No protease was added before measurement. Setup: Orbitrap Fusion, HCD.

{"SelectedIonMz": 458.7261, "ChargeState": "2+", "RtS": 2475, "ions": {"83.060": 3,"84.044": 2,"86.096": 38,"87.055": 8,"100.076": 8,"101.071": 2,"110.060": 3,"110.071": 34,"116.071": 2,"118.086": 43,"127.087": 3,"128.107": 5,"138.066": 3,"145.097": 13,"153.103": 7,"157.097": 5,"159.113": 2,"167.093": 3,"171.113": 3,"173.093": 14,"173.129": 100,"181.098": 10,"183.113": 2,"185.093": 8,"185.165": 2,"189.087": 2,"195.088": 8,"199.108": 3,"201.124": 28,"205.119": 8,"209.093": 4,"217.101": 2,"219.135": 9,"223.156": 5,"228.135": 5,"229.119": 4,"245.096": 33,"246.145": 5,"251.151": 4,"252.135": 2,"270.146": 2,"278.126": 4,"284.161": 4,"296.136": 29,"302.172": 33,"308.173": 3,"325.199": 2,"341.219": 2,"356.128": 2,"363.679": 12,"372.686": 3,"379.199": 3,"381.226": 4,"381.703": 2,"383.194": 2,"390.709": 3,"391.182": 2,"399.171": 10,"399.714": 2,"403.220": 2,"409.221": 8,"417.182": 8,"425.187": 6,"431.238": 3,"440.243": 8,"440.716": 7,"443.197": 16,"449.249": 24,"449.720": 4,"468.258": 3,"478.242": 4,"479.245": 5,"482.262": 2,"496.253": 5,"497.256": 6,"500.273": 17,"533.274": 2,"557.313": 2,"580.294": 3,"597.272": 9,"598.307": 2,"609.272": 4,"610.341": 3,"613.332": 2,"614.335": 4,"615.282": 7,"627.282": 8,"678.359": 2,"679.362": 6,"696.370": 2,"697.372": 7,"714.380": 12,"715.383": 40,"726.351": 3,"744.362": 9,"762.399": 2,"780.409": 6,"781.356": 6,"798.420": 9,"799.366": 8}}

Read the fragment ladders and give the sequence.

Precursor neutral mass is 915.438 Da (m/z 458.7261, charge state 2+).

The y series is read from the C-terminus and starts from water plus a proton (19.018):
y1 118.086: +99.068 = V
y2 205.119: +87.033 = S
y3 302.172: +97.053 = P
y4 403.220: +101.048 = T
y5 500.273: +97.053 = P
y7 744.362: +244.089 = a gap that could be D + E, or M(+15.99) + P
Final y -> MH+: 172.08 = a gap that could be A + T

b series from the N-terminal end, starting value H+ (1.007):
b2 173.093: +172.086 = a gap that could be A + T
b3 270.146: +97.053 = P
b4 417.182: +147.036 = M(+15.99)
b6 615.282: +198.100 = a gap that could be P + T
b8 799.366: +184.084 = a gap that could be P + S
From the last b ion to the whole peptide (MH+ - H2O): 99.07 = V

These singly charged ions give only part of the sequence: <172.086>PM(ox)PTPSV.

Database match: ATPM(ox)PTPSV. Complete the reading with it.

172.086 Da is AT, whose residues add up to 172.085.
The whole peptide comes to 915.437 Da, against 915.438 measured.

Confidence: very strong, 99%
Fragment assignments: y_1 118.086 | y_2 205.119 | y_3 302.172 | y_4 403.220 | y_5 500.273 | y_7 744.362 | b_2 173.093 | b_3 270.146 | b_4 417.182 | b_6 615.282 | b_8 799.366 | y_1-H2O 100.076 | y_3-H2O 284.161 | y_5-H2O 482.262 | y_7-H2O 726.351 | b_3-H2O 252.135 | b_4-H2O 399.171 | b_6-H2O 597.272 | b_8-H2O 781.356 | a_2 145.097 | precursor-H2O^2+ 449.720 | int. PTPS 383.194 | int. TPM(ox)P 443.197 | int. PM(ox)PTPS 627.282
Likely co-fragmented peptide: SLTGHISTV, charge 2, m/z 457.75; its peaks: b_2 201.124 | y_2 219.135 | b_5 496.253 | y_6 613.332 | b_7 696.370 | y_7 714.380